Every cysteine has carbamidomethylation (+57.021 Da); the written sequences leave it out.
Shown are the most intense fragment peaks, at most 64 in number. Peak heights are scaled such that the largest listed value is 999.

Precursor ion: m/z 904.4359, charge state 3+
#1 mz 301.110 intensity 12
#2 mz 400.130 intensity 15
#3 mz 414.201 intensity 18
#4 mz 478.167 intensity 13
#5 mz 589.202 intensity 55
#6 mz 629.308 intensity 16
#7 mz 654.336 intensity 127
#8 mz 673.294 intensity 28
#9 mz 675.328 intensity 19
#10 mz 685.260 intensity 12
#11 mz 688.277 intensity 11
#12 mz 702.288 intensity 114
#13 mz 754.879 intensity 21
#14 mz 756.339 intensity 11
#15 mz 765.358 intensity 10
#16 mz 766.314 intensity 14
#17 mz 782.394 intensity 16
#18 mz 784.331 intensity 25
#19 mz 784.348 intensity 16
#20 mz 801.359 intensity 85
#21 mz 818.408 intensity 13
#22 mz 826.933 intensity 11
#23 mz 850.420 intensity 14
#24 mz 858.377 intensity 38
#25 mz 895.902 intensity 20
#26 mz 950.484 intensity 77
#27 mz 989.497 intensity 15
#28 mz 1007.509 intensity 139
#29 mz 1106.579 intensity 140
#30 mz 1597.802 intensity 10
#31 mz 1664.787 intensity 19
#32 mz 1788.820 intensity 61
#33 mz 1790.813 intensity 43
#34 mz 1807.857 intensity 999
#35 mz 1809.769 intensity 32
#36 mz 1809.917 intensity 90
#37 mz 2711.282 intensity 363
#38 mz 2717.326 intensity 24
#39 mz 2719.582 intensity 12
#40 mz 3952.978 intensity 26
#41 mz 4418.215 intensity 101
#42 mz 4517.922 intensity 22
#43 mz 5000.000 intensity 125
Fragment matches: 654.336 -> y5; 782.394 -> y6 +Q; 950.484 -> y8 +PA; 1007.509 -> y9 +G; 1106.579 -> y10 +V; 818.408 -> y14++; 1807.857 -> y16 +GD; 989.497 -> y9-H2O; 1790.813 -> y16-NH3
First choice: [-17.0265]-QVEVTVHKGDQCQLVGPAQPSHWK (prob. 90%)
Precursor error: -15.7 ppm
Protein: Plectin (Plec, Q9QXS1)
Measured neutral mass: 2710.286 Da

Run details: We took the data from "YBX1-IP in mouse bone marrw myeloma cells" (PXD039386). The sample material stems from Mus musculus. Sample conditions: material: bone marrow myeloma cells; treatment: immunoprecipitation with anti-YBX1 antibody; extract: YBX1 immunoprecipitate, in-gel trypsin digest. Enzyme: trypsin. MS2 spectra: CID, acquired on Q Exactive HF.